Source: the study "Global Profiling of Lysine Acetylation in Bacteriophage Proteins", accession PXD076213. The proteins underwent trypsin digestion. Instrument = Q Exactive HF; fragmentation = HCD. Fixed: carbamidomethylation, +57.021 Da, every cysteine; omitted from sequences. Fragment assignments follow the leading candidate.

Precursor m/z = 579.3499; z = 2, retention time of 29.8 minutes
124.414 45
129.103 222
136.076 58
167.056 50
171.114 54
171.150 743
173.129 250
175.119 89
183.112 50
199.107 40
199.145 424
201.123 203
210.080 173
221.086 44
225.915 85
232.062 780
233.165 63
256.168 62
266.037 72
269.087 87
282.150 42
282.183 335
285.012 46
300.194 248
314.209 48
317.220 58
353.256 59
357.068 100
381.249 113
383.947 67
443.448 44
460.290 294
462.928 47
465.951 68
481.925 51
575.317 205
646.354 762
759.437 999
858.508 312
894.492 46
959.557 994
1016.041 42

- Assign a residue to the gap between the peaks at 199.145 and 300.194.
  Gap of 101.049 observed, consistent with residue mass 101.048 for threonine (T).

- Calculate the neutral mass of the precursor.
  1156.685 Da, found by subtracting 1.00728 from the m/z and multiplying the difference by 2.

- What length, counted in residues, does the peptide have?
  11 residues in total.

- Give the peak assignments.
  175.119 = y_1, 460.290 = y_4, 575.317 = y_5, 646.354 = y_6, 759.437 = y_7, 858.508 = y_8, 959.557 = y_9, 199.145 = b_2, 300.194 = b_3, 282.183 = b_3-H2O, 381.249 = b_4-H2O, 171.150 = a_2, 173.129 = internal VT-CO, 183.112 = internal VT-H2O, 201.123 = internal VT, 314.209 = internal TVL

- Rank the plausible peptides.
    VVTVLADTAIR (0.99)

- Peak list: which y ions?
  y1, y4, y5, y6, y7, y8 and y9.

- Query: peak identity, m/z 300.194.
  What appears at m/z 300.194 is b_3, namely the first 3 residues (VVT), charge 1+.